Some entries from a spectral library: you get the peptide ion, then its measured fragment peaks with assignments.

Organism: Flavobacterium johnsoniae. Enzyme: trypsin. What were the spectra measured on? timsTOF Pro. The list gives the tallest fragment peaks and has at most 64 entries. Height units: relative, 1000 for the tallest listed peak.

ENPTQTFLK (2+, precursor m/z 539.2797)
200.073=14
228.133=15
245.123=14
249.118=15
278.113=19
295.132=13
296.121=17
327.165=50 internal-PTQ
359.691=15
380.167=20
382.239=15
407.266=20 y3
410.197=17
428.214=18 internal-PTQT
441.197=15
456.233=14
457.242=14
457.731=20
460.207=17
488.731=41
490.271=14
490.283=20
508.314=97 y4
512.260=14
522.262=16
530.770=13 prec-NH3(2+)
531.250=36
541.263=15
575.281=15 internal-PTQTF
576.290=35
595.250=41
595.323=27
613.793=19
616.331=18
619.343=55 y5-NH3
636.370=121 y5
638.320=32
641.317=14
644.332=15
651.842=14
660.368=25
661.380=17
670.359=18
685.399=15
686.358=21
688.894=17
706.380=24
708.337=46
737.419=155 y6
738.861=14
739.420=37
747.411=15
788.386=50
795.375=29
798.384=20
802.404=41
817.448=102 y7-NH3
817.466=16
834.474=1000 y7
852.387=140
942.475=14
945.455=22
975.459=45
1603.596=47
Confidence in the match: very high, 99%